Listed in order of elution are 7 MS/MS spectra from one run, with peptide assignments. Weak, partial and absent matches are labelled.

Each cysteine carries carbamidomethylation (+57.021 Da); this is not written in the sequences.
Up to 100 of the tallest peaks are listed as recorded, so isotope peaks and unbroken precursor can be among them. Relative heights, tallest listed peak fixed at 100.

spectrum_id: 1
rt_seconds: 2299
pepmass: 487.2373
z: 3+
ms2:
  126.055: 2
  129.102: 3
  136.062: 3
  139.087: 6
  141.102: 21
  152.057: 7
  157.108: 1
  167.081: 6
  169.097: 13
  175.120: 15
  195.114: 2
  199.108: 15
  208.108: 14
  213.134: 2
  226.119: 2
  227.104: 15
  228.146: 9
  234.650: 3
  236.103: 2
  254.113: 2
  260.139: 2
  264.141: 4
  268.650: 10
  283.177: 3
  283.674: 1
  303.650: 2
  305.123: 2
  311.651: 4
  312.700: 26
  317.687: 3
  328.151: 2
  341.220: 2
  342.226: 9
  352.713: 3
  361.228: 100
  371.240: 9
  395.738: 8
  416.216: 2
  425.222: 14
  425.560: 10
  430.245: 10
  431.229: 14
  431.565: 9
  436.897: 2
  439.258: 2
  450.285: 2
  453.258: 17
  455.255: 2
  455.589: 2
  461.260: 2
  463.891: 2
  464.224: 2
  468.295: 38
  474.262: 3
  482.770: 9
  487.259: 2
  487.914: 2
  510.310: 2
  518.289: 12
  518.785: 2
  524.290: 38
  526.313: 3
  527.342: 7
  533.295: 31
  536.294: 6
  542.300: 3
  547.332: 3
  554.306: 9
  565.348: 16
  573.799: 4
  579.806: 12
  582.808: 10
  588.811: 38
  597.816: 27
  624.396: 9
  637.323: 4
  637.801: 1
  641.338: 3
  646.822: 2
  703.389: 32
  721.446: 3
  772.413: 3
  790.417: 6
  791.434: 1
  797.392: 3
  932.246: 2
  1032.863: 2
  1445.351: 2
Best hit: unknown

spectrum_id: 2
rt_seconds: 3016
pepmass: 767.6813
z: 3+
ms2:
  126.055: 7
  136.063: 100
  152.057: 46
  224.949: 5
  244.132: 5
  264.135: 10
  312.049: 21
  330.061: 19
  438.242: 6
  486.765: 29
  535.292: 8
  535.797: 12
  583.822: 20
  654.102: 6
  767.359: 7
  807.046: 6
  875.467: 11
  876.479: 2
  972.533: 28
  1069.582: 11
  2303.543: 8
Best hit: SHSGTS[Phospho]PDNTAPPPPPPRPQPS - speculative, 25%; S[Phospho]HSGTSPDNTAPPPPPPRPQPS - speculative, 20%; SHS[Phospho]GTSPDNTAPPPPPPRPQPS - speculative, 5%
Labelled peaks (first sequence):
ion	m/z
y8	875.467
y8++	438.242
y9	972.533
y9++	486.765
y10	1069.582
y10++	535.292
y11++	583.822

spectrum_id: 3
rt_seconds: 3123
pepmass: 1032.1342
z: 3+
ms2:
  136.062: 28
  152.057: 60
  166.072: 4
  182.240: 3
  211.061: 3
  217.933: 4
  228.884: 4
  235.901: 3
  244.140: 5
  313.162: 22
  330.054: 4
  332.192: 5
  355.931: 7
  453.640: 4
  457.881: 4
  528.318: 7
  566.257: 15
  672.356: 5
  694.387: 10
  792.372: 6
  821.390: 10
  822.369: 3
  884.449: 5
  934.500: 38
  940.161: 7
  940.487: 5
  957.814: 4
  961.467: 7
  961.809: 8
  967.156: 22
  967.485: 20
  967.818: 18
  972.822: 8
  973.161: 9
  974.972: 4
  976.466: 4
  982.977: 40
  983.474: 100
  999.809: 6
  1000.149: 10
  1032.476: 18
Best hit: RSS[Phospho]PSARPPDVPGQQPQAAKS[Phospho]PS[Phospho]PVQGK - fair, 75%; RS[Phospho]SPSARPPDVPGQQPQAAKS[Phospho]PS[Phospho]PVQGK - speculative, 5%
Protein's organism: Homo sapiens
Labelled peaks (first sequence):
ion	m/z
y3	332.192
y5	528.318
y7	792.372
b2	244.140
b7	822.369
b10++	566.257
y7-H3PO4	694.387
b3-H3PO4	313.162
b17-H3PO4++	884.449

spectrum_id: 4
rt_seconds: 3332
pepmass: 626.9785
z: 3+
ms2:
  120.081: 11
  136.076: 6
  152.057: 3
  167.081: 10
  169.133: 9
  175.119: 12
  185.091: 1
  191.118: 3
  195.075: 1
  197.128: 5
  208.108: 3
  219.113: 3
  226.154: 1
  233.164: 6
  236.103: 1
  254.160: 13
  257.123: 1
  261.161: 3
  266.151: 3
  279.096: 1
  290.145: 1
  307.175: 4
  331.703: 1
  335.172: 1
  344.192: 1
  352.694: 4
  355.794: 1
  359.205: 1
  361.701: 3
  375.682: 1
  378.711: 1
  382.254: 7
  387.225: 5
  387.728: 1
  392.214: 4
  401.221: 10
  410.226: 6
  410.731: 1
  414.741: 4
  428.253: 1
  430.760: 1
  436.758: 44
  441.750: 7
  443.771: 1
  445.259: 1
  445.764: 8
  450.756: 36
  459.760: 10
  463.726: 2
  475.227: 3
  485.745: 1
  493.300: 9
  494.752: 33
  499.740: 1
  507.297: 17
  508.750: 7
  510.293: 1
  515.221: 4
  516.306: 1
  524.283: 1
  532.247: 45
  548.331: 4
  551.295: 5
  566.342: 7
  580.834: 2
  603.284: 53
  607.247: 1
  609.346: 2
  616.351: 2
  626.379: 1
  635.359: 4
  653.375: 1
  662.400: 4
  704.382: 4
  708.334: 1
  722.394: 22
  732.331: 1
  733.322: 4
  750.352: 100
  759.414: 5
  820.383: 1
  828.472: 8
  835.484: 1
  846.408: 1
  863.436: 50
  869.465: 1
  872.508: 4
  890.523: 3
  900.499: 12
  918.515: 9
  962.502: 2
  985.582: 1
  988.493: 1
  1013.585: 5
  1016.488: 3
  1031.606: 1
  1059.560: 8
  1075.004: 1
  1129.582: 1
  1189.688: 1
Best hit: RPKPSSS[Phospho]PVIFAGGQDR - good, 95%
Share of listed intensity explained: 61%
Bonds covered: 13 of 16
Protein's organism: Homo sapiens
Peptide ends: one end was not made by the enzyme
Labelled peaks:
ion	m/z
y1	175.119
y2	290.145
y4	475.227
y5	532.247
y6	603.284
y7	750.352
y7++	375.682
y8	863.436
y9	962.502
y10	1059.560
b2	254.160
b3	382.254
b5	566.342
b6	653.375
b7	820.383
b9	1016.488
b9++	508.750
b10	1129.582
y5-NH3	515.221
y7-H2O	732.331
y7-NH3	733.322
y8-NH3	846.408
b5-H2O	548.331
b6-H2O	635.359
b7-H3PO4	722.394
b7-H3PO4++	361.701
b8-H3PO4++	410.226
b9-H3PO4	918.515
b9-H3PO4++	459.760
b9-H2O++	499.740
b10-H3PO4	1031.606
b10-H3PO4++	516.306
a9	988.493
internal PS-H2O	167.081
internal PV-CO	169.133
internal PS	185.091
internal FA-CO	191.118
internal PV	197.128
internal FA	219.113
internal PK	226.154
internal IF-CO	233.164
internal IF	261.161
imm(F)	120.081
b8-H3PO4++ M+1	410.731

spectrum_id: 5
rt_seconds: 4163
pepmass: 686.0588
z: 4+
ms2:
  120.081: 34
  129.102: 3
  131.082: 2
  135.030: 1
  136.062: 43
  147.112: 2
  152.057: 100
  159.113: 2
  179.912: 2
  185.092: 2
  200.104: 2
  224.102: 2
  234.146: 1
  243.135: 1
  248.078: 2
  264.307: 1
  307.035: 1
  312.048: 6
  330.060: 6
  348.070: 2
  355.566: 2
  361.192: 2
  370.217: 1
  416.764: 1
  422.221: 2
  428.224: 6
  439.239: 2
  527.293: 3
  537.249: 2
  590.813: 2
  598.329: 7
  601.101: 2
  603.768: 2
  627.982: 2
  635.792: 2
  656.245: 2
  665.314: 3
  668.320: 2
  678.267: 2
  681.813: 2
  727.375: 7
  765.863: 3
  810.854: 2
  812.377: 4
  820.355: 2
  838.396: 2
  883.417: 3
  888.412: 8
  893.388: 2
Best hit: SAS[Phospho]PTIEAQGTSPAHDNIAFQDSTSK via the M+1 peak - tentative, 60%; S[Phospho]ASPTIEAQGTSPAHDNIAFQDSTSK via the M+1 peak - speculative, 15%; SASPT[Phospho]IEAQGTSPAHDNIAFQDSTSK via the M+1 peak - speculative, 10%
Protein's organism: Homo sapiens
Labelled peaks (first sequence):
ion	m/z
y1	147.112
y2	234.146
y4	422.221
y5	537.249
y6	665.314
y7	812.377
y8	883.417
y12++	681.813
y14++	765.863
y17++	888.412
y1-H2O	129.102
b7-H3PO4	668.320
a2	131.082
imm(F)	120.081

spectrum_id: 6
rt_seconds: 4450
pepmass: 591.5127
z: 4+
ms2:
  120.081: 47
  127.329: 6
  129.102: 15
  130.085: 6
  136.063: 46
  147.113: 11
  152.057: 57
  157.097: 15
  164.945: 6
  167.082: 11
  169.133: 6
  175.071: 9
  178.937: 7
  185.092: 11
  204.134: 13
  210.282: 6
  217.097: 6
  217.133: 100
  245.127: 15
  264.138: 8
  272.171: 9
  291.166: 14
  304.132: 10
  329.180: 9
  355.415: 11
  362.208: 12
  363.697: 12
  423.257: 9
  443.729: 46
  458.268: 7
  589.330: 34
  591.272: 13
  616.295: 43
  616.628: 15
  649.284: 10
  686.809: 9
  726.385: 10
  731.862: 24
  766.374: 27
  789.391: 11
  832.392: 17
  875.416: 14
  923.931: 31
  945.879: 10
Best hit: PFSSPSMS[Phospho]PSHGMNIHNLASGK - good, 95%
Share of listed intensity explained: 53%
Bonds covered: 7 of 21
Protein's organism: Homo sapiens
Labelled peaks:
ion	m/z
y1	147.113
y2	204.134
y3	291.166
y6	589.330
y7	726.385
y7++	363.697
y14++	731.862
b2	245.127
y1-H2O	129.102
y1-NH3	130.085
y15-H3PO4++	766.374
y17-H3PO4++	875.416
y18-H3PO4++	923.931
a2	217.133
internal SP-CO	157.097
internal SP-H2O	167.082
internal SS	175.071
internal SP	185.092
internal LASG	329.180
imm(F)	120.081

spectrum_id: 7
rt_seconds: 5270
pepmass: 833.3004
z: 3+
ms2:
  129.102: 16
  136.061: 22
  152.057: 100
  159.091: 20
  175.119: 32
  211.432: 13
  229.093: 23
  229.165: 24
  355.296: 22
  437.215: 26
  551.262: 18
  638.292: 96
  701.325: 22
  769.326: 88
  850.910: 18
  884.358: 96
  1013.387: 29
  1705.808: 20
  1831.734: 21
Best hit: NNWKDWEDDS[Phospho]DEDMSNFDR - good, 90%
Share of listed intensity explained: 56%
Bonds covered: 7 of 18
Protein's organism: Homo sapiens
Peptide ends: one end was not made by the enzyme
Labelled peaks:
ion	m/z
y1	175.119
y3	437.215
y4	551.262
y5	638.292
y6	769.326
y7	884.358
b2	229.093
imm(W)	159.091

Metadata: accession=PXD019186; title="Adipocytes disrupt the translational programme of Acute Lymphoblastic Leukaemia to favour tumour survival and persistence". The sample was prepared from Homo sapiens. The study asks how bone marrow adipocytes change the signalling of acute lymphoblastic leukaemia cells. Nalm-6 cells were co-cultured with 3T3-L1 adipocytes or pre-adipocytes for 24 or 72 h, then profiled by label-free phosphoproteomics. There were two biological replicates per condition, each injected twice. The sample: strain: Nalm-6; material: leukaemia cells isolated from co-culture; health: acute lymphoblastic leukaemia; medium: RPMI 1640 with 10% FBS; extract: phosphopeptides (TiO2 enrichment). The protease used was trypsin. The measurements were made on Q Exactive.